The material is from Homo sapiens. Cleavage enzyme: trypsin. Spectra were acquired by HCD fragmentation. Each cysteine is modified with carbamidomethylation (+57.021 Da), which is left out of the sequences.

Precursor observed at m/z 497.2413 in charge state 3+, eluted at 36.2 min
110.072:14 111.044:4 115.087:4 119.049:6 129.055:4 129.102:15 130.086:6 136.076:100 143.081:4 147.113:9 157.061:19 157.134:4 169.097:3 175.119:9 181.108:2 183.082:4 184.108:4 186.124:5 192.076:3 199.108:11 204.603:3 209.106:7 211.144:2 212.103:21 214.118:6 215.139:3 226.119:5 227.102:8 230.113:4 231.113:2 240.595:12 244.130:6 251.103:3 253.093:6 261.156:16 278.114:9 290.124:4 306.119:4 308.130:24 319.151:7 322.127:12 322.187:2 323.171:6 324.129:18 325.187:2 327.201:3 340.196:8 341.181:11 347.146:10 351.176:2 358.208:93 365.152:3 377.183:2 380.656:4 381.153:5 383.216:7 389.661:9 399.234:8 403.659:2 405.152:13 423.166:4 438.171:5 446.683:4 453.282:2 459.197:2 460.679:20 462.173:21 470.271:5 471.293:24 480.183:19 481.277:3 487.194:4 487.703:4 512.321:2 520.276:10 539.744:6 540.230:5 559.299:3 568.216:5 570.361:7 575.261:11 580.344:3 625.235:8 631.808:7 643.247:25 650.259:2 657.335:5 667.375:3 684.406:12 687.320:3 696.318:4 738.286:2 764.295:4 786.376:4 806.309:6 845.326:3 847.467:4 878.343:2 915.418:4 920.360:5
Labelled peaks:
110.072: immonium H
129.102: y1-H2O
130.086: y1-NH3
136.076: immonium Y
147.113: y1
157.061: b2
183.082: b4(2+)
184.108: PN-CO internal
186.124: NV-CO internal
211.144: LP internal
212.103: PN internal
214.118: NV internal
240.595: b5(2+)
244.130: y2-NH3
253.093: HD internal
261.156: y2
278.114: YN internal
322.127: b6(2+)
324.129: AHD internal
325.187: LPN internal
327.201: NVL internal
340.196: y3-H2O
341.181: y3-NH3
347.146: b4-H2O
358.208: y3
365.152: b4
377.183: YNV internal
381.153: GAHD internal
403.659: b7(2+)
453.282: y4-H2O
460.679: b8(2+)
462.173: b5-H2O
471.293: y4
480.183: b5
487.194: AHDY internal
570.361: y5
625.235: b6-H2O
631.808: y10(2+)
643.247: b6
667.375: y6-NH3
684.406: y6
806.309: b7
847.467: y7
920.360: b8
Putative peptide: (ac)-GGAHDYYNVLPNK
Probability correct: 99%
PTMs: acetylation on the N-terminus
Molecular formula: C67H96N18O21
Monoisotopic mass: 1488.6997 Da
Precursor mass error: +1.6 ppm
Intensity explained: 67%
From protein: Xaa-Arg dipeptidase (PM20D2, Q8IYS1)
Measured neutral mass: 1488.702 Da
Order not shown by the fragments: G1-G2